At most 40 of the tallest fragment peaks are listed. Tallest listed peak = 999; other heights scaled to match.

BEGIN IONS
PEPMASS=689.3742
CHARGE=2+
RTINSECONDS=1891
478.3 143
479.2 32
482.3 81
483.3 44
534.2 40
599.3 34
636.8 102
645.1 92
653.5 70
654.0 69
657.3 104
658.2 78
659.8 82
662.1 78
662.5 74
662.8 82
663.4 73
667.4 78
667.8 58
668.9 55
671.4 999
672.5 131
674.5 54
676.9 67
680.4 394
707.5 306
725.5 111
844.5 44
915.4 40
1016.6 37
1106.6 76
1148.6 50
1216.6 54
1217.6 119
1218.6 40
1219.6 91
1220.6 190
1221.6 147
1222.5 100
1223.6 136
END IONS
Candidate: (tmtpro)-GTAGAASASGAPR
P(correct): 0.90
Mods: a TMTpro tag on the N-terminus
Precursor mass error: +0.4 ppm
Bonds covered: 6 of 12
Protein match: 3-oxoacyl-[acyl-carrier-protein] synthase, KASII (KY5_4558c, A0A291QDI7)
Position in protein: 4-16
Species: Streptomyces formicae
Identified fragments: 534.2 b3; 645.1 y7; 662.5 b5; 680.4 precursor-H2O(2+); 844.5 y10; 915.4 y11; 1016.6 y12; 1106.6 b11

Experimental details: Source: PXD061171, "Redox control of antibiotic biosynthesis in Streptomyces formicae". Species of origin: Streptomyces formicae. Experimental condition: material: whole-cell biomass; medium: SFM agar; time: 5 days growth. The enzyme used for digestion was trypsin. Acquired on Orbitrap Eclipse with CID. Fragment m/z values are accurate only to about 0.5.